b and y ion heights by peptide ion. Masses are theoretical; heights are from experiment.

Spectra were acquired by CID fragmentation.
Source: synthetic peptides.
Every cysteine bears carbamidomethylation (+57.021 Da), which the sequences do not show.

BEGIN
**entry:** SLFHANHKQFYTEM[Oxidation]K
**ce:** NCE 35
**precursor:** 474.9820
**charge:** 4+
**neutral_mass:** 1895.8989
147.11	4 (y1)
147.58	4 (y2^2)
201.12	64 (b2)
212.10	4 (y3^2)
243.13	1 (b4^2)
262.62	4 (y4^2)
278.65	1 (b5^2)
294.15	32 (y2)
312.50	2 (b8^3)
335.67	2 (b6^2)
344.15	5 (y5^2)
348.19	4 (b3)
355.19	3 (b9^3)
364.18	3 (y8^3)
404.20	15 (b7^2)
404.21	15 (b10^3)
417.69	11 (y6^2)
423.19	19 (y3)
447.88	14 (y10^3)
458.56	100 (b11^3)
485.25	5 (b4)
492.25	11 (b12^3)
517.25	77 (y12^3)
524.24	93 (y4)
532.28	5 (b9^2)
535.26	24 (b13^3)
545.77	34 (y8^2)
556.29	6 (b5)
584.27	18 (b14^3)
603.96	72 (y14^3)
605.81	23 (b10^2)
614.29	11 (y9^2)
670.33	8 (b6)
671.32	7 (y10^2)
687.30	19 (y5)
687.34	19 (b11^2)
706.84	43 (y11^2)
737.86	4 (b12^2)
775.36	7 (y12^2)
802.39	6 (b13^2)
807.39	2 (b7)
834.37	5 (y6)
962.43	5 (y7)
1063.54	1 (b9)
1090.52	1 (y8)
1227.58	1 (y9)
END

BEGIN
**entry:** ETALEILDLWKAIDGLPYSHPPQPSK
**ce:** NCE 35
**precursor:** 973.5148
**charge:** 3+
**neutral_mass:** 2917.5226
302.13	1 (b3)
327.18	1 (y6^2)
331.20	7 (y3)
395.71	1 (y7^2)
415.22	4 (b4)
439.23	3 (y8^2)
459.26	1 (y4)
544.26	5 (b5)
556.31	6 (y5)
569.29	34 (y10^2)
625.83	1 (y11^2)
653.36	52 (y6)
654.34	51 (y12^2)
657.35	9 (b6)
692.38	7 (b12^2)
711.85	7 (y13^2)
768.40	4 (y14^2)
770.43	6 (b7)
790.42	7 (y7)
803.91	8 (y15^2)
806.44	3 (b14^2)
834.95	14 (b15^2)
867.96	13 (y16^2)
877.45	14 (y8)
885.46	10 (b8)
891.49	7 (b16^2)
961.00	6 (y17^2)
998.54	11 (b9)
1017.54	13 (y18^2)
1040.52	8 (y9)
1075.06	29 (y19^2)
1131.60	46 (y20^2)
1133.59	23 (b20^2)
1137.57	100 (y10)
1184.62	12 (b10)
1188.14	42 (y21^2)
1230.64	3 (b22^2)
1250.65	5 (y11)
1252.66	34 (y22^2)
1294.67	19 (b23^2)
1307.67	21 (y12)
1312.71	1 (b11)
1344.72	5 (y24^2)
1383.75	6 (b12)
1422.70	8 (y13)
1496.84	6 (b13)
1535.79	3 (y14)
1606.82	2 (y15)
1611.86	13 (b14)
1668.88	4 (b15)
1781.97	7 (b16)
END

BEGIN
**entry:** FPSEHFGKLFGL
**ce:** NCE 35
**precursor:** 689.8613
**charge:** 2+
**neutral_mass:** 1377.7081
245.13	6 (b2)
332.16	1 (b3)
336.19	12 (y3)
373.17	1 (b6^2)
391.23	1 (y7^2)
449.28	6 (y4)
459.76	10 (y8^2)
461.20	8 (b4)
465.73	2 (b8^2)
522.27	18 (b9^2)
524.28	6 (y9^2)
567.80	27 (y10^2)
577.37	6 (y5)
595.80	100 (b10^2)
598.26	22 (b5)
616.33	33 (y11^2)
624.31	71 (b11^2)
634.39	26 (y6)
745.33	21 (b6)
781.46	19 (y7)
802.35	5 (b7)
918.52	21 (y8)
930.45	18 (b8)
1043.53	16 (b9)
1047.56	5 (y9)
1134.59	10 (y10)
1190.60	4 (b10)
1231.65	1 (y11)
1247.62	1 (b11)
END

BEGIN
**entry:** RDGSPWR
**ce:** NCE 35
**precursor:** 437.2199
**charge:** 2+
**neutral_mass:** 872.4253
175.12	72 (y1)
208.60	2 (b4^2)
257.12	6 (b5^2)
272.14	30 (b2)
273.15	9 (y4^2)
329.16	40 (b3)
350.16	6 (b6^2)
359.17	7 (y6^2)
361.20	7 (y2)
416.19	59 (b4)
458.25	10 (y3)
513.24	11 (b5)
545.28	35 (y4)
602.30	47 (y5)
699.32	100 (b6)
717.33	28 (y6)
END

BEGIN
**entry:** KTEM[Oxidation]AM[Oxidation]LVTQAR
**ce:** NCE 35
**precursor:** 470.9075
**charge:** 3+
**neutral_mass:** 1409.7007
175.12	3 (y1)
180.10	1 (b3^2)
187.61	1 (y3^2)
230.15	2 (b2)
238.13	6 (y4^2)
246.16	5 (y2)
253.62	1 (b4^2)
287.67	8 (y5^2)
289.14	2 (b5^2)
344.21	2 (y6^2)
359.19	1 (b3)
374.21	21 (y3)
417.73	5 (y7^2)
419.20	32 (b7^2)
453.25	8 (y8^2)
468.73	1 (b8^2)
475.26	100 (y4)
506.23	3 (b4)
519.25	14 (b9^2)
526.77	2 (y9^2)
574.33	24 (y5)
577.27	7 (b5)
583.28	7 (b10^2)
591.29	8 (y10^2)
618.80	3 (b11^2)
641.81	10 (y11^2)
687.41	12 (y6)
724.30	15 (b6)
834.45	1 (y7)
837.38	22 (b7)
905.49	1 (y8)
936.45	3 (b8)
1037.50	1 (b9)
1052.52	1 (y9)
END

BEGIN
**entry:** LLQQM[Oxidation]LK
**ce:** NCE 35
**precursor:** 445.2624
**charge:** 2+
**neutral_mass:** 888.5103
147.11	2 (y1)
227.18	25 (b2)
260.20	2 (y2)
332.18	27 (y5^2)
355.23	7 (b3)
388.72	11 (y6^2)
407.23	4 (y3)
483.29	1 (b4)
535.29	21 (y4)
630.33	2 (b5)
663.35	100 (y5)
743.41	5 (b6)
776.43	6 (y6)
END

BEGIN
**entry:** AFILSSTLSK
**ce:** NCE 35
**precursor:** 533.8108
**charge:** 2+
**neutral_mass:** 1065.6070
219.11	43 (b2)
234.14	9 (y2)
268.16	1 (y5^2)
332.20	51 (b3)
347.23	4 (y3)
424.76	21 (y8^2)
445.28	44 (b4)
448.28	8 (y4)
498.29	2 (y9^2)
619.34	3 (b6)
622.34	94 (y6)
720.39	2 (b7)
735.42	100 (y7)
833.48	6 (b8)
848.51	90 (y8)
920.51	5 (b9)
995.58	1 (y9)
END

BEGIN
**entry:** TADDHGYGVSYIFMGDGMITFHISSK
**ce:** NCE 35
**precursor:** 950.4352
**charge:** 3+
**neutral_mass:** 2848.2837
286.16	1 (y5^2)
288.12	1 (b3)
299.12	1 (b6^2)
321.18	9 (y3)
359.70	1 (y6^2)
403.15	2 (b4)
409.16	1 (b8^2)
410.22	1 (y7^2)
434.26	8 (y4)
458.69	1 (b9^2)
466.76	3 (y8^2)
502.21	1 (b10^2)
532.28	2 (y9^2)
540.20	6 (b5)
560.79	24 (y10^2)
571.32	16 (y5)
583.74	6 (b11^2)
597.23	5 (b6)
618.31	5 (y11^2)
640.28	9 (b12^2)
646.82	6 (y12^2)
712.34	16 (y13^2)
713.82	9 (b13^2)
718.39	22 (y6)
760.29	10 (b7)
779.34	6 (b14^2)
785.87	23 (y14^2)
807.85	4 (b15^2)
817.31	9 (b8)
819.44	63 (y7)
842.42	9 (y15^2)
865.36	5 (b16^2)
893.87	16 (b17^2)
916.38	22 (b9)
923.95	8 (y16^2)
932.52	100 (y8)
959.39	4 (b18^2)
967.46	5 (y17^2)
1003.41	8 (b10)
1015.93	4 (b19^2)
1017.00	8 (y18^2)
1045.51	13 (y19^2)
1063.56	14 (y9)
1066.46	5 (b20^2)
1120.58	31 (y10)
1127.04	5 (y20^2)
1139.99	4 (b21^2)
1155.55	24 (y21^2)
1166.47	18 (b11)
1208.52	26 (b22^2)
1224.08	9 (y22^2)
1235.61	19 (y11)
1265.06	31 (b23^2)
1279.56	38 (b12)
1281.59	15 (y23^2)
1292.63	55 (y12)
1308.58	13 (b24^2)
1339.11	2 (y24^2)
1352.10	2 (b25^2)
1374.63	1 (y25^2)
1423.67	19 (y13)
1426.63	18 (b13)
1557.67	11 (b14)
1570.74	16 (y14)
1614.69	3 (b15)
1683.82	2 (y15)
1729.72	9 (b16)
1786.74	2 (b17)
1846.89	1 (y16)
1917.78	2 (b18)
1933.92	1 (y17)
END

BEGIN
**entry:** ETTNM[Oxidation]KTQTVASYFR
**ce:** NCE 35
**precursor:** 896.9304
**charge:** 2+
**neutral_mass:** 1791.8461
322.19	7 (y2)
332.15	1 (b3)
411.69	5 (b7^2)
422.22	2 (y7^2)
446.19	1 (b4)
485.25	11 (y3)
486.25	10 (y8^2)
526.24	1 (b9^2)
572.28	28 (y4)
593.22	4 (b5)
600.82	4 (y10^2)
611.29	1 (b11^2)
643.32	57 (y5)
674.34	9 (y11^2)
721.32	6 (b6)
731.36	14 (y12^2)
736.34	1 (b13^2)
742.39	19 (y6)
781.89	21 (y13^2)
809.87	4 (b14^2)
822.37	11 (b7)
832.41	100 (y14^2)
843.44	42 (y7)
950.42	9 (b8)
971.49	30 (y8)
1051.47	6 (b9)
1072.54	85 (y9)
1150.54	9 (b10)
1200.64	26 (y10)
1221.58	5 (b11)
1308.61	2 (b12)
1347.67	6 (y11)
1461.72	1 (y12)
1471.67	4 (b13)
1562.76	1 (y13)
1618.74	5 (b14)
1663.81	1 (y14)
END

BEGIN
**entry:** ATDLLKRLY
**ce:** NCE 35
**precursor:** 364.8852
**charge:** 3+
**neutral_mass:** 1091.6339
173.09	12 (b2)
182.08	2 (y1)
226.14	1 (y3^2)
288.12	1 (b3)
290.18	1 (y4^2)
295.17	1 (y2)
346.73	4 (y5^2)
399.75	1 (b7^2)
401.20	1 (b4)
403.27	12 (y6^2)
451.27	1 (y3)
456.29	1 (b8^2)
460.78	100 (y7^2)
511.31	82 (y8^2)
514.29	1 (b5)
579.36	1 (y4)
642.38	1 (b6)
692.45	1 (y5)
805.53	1 (y6)
END

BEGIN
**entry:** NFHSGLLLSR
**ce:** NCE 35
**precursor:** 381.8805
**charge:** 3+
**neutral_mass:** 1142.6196
175.12	2 (y1)
188.12	15 (y3^2)
200.09	1 (b3^2)
244.66	37 (y4^2)
262.12	42 (b2)
262.15	42 (y2)
272.12	1 (b5^2)
301.21	1 (y5^2)
328.66	12 (b6^2)
373.23	2 (y7^2)
375.24	100 (y3)
385.20	1 (b7^2)
399.18	1 (b3)
441.75	33 (b8^2)
441.76	33 (y8^2)
485.26	3 (b9^2)
486.21	1 (b4)
488.32	26 (y4)
515.30	9 (y9^2)
543.23	2 (b5)
601.40	1 (y5)
656.32	32 (b6)
658.42	1 (y6)
745.46	1 (y7)
769.40	14 (b7)
882.48	1 (b8)
882.52	1 (y8)
END

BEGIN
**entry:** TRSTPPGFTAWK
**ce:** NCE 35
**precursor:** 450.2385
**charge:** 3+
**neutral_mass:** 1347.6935
147.11	3 (y1)
167.10	1 (y2^2)
173.10	1 (b3^2)
223.62	3 (b4^2)
253.14	8 (y4^2)
258.16	30 (b2)
272.15	87 (b5^2)
320.67	91 (b6^2)
326.68	35 (y5^2)
333.19	11 (y2)
345.19	2 (b3)
349.19	34 (b7^2)
355.19	3 (y6^2)
403.71	34 (y7^2)
404.23	36 (y3)
422.72	100 (b8^2)
446.24	9 (b4)
452.24	1 (y8^2)
473.24	35 (b9^2)
505.28	60 (y4)
508.76	8 (b10^2)
543.29	8 (b5)
546.28	2 (y10^2)
601.80	9 (b11^2)
640.34	1 (b6)
652.35	22 (y5)
697.36	19 (b7)
709.37	68 (y6)
806.42	86 (y7)
844.43	4 (b8)
903.47	1 (y8)
945.48	1 (b9)
1016.52	1 (b10)
END

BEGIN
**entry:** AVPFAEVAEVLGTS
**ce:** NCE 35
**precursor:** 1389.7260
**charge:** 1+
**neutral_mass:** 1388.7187
415.23	1 (b4)
476.27	1 (y5)
486.27	1 (b5)
605.31	1 (y6)
615.31	7 (b6)
676.35	1 (y7)
714.38	6 (b7)
775.42	1 (y8)
785.42	7 (b8)
904.46	1 (y9)
914.46	44 (b9)
975.50	1 (y10)
1013.53	90 (b10)
1122.57	1 (y11)
1126.61	82 (b11)
1183.64	52 (b12)
1219.62	9 (y12)
1284.68	100 (b13)
1318.69	1 (y13)
END

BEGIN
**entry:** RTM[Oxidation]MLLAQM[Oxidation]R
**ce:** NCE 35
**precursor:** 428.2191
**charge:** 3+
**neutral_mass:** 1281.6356
175.12	3 (y1)
203.10	1 (b3^2)
225.61	2 (y3^2)
258.16	1 (b2)
261.13	9 (y4^2)
268.62	5 (b4^2)
317.67	8 (y5^2)
322.15	5 (y2)
325.16	25 (b5^2)
374.21	3 (y6^2)
381.70	56 (b6^2)
417.22	29 (b7^2)
439.73	1 (y7^2)
450.21	27 (y3)
481.25	3 (b8^2)
513.25	1 (y8^2)
521.25	100 (y4)
536.23	27 (b4)
554.77	7 (b9^2)
634.33	8 (y5)
649.32	47 (b5)
747.42	1 (y6)
762.40	6 (b6)
833.44	1 (b7)
END